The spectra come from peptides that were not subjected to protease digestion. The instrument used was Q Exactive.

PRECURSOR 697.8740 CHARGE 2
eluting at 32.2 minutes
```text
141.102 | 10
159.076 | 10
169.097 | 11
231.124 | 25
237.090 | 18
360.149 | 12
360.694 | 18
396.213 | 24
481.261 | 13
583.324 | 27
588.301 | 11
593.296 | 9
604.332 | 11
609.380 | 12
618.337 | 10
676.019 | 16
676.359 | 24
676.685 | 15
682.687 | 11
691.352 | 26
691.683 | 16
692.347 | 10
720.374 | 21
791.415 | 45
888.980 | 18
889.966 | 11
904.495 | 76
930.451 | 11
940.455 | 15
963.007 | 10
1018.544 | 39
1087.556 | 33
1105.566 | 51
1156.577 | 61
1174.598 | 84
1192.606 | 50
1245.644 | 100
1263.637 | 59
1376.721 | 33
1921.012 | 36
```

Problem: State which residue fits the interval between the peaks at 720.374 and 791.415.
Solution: It works out to 71.041, which fits alanine (A) (residue mass 71.037).

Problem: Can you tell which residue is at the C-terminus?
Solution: Leucine or isoleucine, L/I.

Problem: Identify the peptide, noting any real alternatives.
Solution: SPRIEHALGGSSAL [high]

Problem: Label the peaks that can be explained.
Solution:
  159.08 int(SA)
  396.21 b7++
  481.26 b9++
  583.32 b5
  588.30 b12-NH3++
  604.33 y7
  720.37 b6
  791.42 b7
  904.50 b8
  1018.54 b10
  1087.56 b11-H2O
  1105.57 b11
  1174.60 b12-H2O
  1192.61 b12
  1245.64 b13-H2O
  1263.64 b13